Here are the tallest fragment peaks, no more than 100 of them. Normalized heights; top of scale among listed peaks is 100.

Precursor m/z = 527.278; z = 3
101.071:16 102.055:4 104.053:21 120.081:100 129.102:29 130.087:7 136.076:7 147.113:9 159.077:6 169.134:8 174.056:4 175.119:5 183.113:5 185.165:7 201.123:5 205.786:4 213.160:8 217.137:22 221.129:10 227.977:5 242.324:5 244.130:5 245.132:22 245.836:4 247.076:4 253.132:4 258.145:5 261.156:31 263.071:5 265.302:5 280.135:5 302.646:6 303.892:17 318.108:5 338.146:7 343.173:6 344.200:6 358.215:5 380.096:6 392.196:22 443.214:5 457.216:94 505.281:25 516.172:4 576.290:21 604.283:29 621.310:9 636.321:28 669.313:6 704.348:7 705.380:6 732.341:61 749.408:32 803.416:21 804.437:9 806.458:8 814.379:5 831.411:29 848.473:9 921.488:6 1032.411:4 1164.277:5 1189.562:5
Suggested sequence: RGQ(deam)NFQVLMIMNK, 80%; alternatively RGQN(deam)FQVLMIMNK, 20%
Same sequence; the site is what is uncertain.
Source protein: Protein-glutamine gamma-glutamyltransferase E (TGM3, Q08188) | Location: 34-46 | Species: Homo sapiens
Peak assignments, assuming the first:
imm F: 120.08
b4: 457.22
b6: 732.34
y6: 749.41
y2: 261.16
y1-H2O: 129.10
b5: 604.28
b7: 831.41
y5: 636.32
y4: 505.28
int(LM): 245.13
int(LM-CO): 217.14
y3: 392.20
imm M: 104.05
a5: 576.29
a7: 803.42
imm Q: 101.07
y1: 147.11
y7: 848.47
int(VL): 213.16
y1-NH3: 130.09
int(VL-CO): 185.17
a6: 704.35
b3: 343.17
b5 2+: 302.65
int(VLM): 344.20
int(LMI): 358.22
b7-NH3: 814.38
y2-NH3: 244.13

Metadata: Species: Homo sapiens. Conditions of this sample: material: stimulated saliva; extract: LysC and trypsin digest; method: nano-LC C18 reversed phase, Q Exactive HF, top12 DDA HCD. Protein digestion was performed with trypsin. Fragmentation: HCD.